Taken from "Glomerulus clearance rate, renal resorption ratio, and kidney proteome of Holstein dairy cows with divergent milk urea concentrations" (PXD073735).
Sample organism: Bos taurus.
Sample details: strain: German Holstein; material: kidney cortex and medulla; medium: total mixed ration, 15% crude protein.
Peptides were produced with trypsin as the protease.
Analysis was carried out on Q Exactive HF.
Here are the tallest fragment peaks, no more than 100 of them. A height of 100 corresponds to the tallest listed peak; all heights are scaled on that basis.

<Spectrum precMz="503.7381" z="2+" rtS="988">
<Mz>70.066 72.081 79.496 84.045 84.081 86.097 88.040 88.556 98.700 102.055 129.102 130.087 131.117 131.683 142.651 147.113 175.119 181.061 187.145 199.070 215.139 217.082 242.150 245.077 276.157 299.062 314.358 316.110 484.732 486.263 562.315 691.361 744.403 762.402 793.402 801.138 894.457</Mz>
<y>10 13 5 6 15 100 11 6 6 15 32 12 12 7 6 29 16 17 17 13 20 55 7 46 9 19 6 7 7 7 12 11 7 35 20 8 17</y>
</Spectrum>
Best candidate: DEAENTSLK
Chance of being right: 0.98
Chemical formula: C40H67N11O19
Theoretical neutral mass: 1005.4615 Da
Share of listed intensity explained: 61%
Bond coverage: 4 of 8
Species: Bos taurus
Neutral mass: 1005.462 Da
Residues whose order the peaks leave open: D1-E2, N5-L8
Identified fragments:
84.05,imm E-H2O
84.08,imm K-NH3
86.10,imm L/I
88.04,a1
102.06,imm E
129.10,y1-H2O
130.09,y1-NH3
147.11,y1
217.08,a2
245.08,b2
316.11,b3
562.32,y5
691.36,y6
744.40,y7-H2O
762.40,y7